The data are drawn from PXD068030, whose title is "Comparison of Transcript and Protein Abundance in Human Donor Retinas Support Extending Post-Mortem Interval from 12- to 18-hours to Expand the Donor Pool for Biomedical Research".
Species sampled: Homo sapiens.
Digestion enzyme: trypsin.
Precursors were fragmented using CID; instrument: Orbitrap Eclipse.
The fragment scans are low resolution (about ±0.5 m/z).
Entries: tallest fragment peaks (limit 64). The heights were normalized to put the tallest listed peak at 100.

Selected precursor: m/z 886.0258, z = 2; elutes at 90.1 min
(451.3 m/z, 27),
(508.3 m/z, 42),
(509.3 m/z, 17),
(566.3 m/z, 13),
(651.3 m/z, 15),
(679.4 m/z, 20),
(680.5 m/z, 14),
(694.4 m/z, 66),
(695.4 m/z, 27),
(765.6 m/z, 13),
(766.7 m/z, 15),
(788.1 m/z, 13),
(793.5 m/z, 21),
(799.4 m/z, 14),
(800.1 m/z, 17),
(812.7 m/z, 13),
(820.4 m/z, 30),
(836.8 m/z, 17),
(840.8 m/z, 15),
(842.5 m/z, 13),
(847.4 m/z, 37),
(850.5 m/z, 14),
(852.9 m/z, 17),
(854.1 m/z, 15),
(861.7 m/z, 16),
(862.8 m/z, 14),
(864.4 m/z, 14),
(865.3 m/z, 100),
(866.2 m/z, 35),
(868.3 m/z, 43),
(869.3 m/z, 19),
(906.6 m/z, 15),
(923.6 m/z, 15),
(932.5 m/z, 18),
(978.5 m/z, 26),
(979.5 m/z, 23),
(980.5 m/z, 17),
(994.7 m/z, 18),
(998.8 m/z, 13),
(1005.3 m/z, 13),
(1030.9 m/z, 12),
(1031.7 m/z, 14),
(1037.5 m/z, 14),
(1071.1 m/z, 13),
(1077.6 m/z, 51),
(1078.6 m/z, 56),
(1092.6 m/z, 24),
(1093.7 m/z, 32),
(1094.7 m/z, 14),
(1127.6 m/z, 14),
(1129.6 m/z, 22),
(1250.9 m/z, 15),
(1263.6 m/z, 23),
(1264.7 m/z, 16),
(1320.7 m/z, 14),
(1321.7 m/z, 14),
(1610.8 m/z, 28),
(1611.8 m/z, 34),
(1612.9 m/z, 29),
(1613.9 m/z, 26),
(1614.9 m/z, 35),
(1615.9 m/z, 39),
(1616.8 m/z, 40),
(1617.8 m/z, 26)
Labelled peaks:
- 451.3: y1
- 508.3: y2
- 509.3: b2
- 566.3: b3
- 679.4: b4
- 694.4: y3
- 695.4: y3 iso1
- 793.5: y4
- 847.4: b6-H2O
- 906.6: y5
- 978.5: b7
- 1077.6: b8
- 1092.6: y7
- 1263.6: b9
- 1264.7: b9 iso1
- 1320.7: b10
- 1321.7: b10 iso1
Proposed sequence: (+304.21)-GFGIGELVWGK(+304.21)
Confidence: 99%
Molecular formula: C72[13C]14H133N15[15N]4O20
Monoisotopic mass: 1770.0325 Da
Matched intensity: 30%
Bond coverage: 8 of 10
Measured neutral mass: 1770.037 Da